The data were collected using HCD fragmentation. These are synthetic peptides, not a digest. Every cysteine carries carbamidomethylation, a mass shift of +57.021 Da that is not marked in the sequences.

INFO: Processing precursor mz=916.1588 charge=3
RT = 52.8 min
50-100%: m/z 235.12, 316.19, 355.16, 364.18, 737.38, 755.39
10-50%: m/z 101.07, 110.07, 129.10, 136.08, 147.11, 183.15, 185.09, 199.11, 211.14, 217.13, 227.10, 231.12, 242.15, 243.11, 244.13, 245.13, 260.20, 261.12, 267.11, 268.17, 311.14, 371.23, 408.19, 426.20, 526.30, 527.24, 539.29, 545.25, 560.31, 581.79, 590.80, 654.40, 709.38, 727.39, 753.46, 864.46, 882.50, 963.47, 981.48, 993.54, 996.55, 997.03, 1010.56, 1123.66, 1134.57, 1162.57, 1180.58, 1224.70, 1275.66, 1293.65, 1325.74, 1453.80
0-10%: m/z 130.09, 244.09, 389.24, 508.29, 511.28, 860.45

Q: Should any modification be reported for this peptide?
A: Nope.

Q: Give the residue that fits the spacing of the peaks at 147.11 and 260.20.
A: Subtraction gives 113.09, which matches the residue mass of leucine or isoleucine (L/I) (113.08).

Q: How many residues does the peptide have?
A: A total of 23 residues.

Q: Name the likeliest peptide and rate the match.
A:
1. HPFYPIPEQALQTTLQEVKHELK (very strong, 99%)

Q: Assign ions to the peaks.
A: 235.12 is b2; 355.16 is internal PEQ; 737.38 is b6-H2O; 755.39 is b6; 316.19 is internal TTL; 364.18 is b3-H2O; 526.30 is y4; 245.13 is internal PF; 110.07 is imm. H; 227.10 is internal PE; 426.20 is internal PEQA; 408.19 is internal PFY; 129.10 is y1-H2O; 1162.57 is b10-H2O; 217.13 is internal PF-CO; 654.40 is y5; 1180.58 is b10; 267.11 is internal HE; 183.15 is internal PI-CO; 1325.74 is y11; 545.25 is b4; 981.48 is b8; 963.47 is b8-H2O; 1123.66 is y9; 882.50 is y7; 753.46 is y6; 1275.66 is b11-H2O; 242.15 is internal LQ; 1224.70 is y10; 996.55 is y17^2+; 260.20 is y2; 211.14 is internal PI; 590.80 is b10^2+; 581.79 is b10-H2O^2+; 147.11 is y1; 527.24 is b4-H2O; 311.14 is internal FY; 199.11 is internal PE-CO; 136.08 is imm. Y; 1010.56 is y8; 101.07 is imm. Q; 1453.80 is y12; 993.54 is y8-NH3; 727.39 is y12^2+; 371.23 is y3-H2O; 261.12 is internal YP; 1293.65 is b11; 539.29 is internal PEQAL; 389.24 is y3; 508.29 is y4-H2O; 860.45 is b15-NH3^2+; 130.09 is y1-NH3

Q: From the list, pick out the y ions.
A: y1, y2, y3, y4, y5, y6, y7, y8, y9, y10, y11, y12 and y17.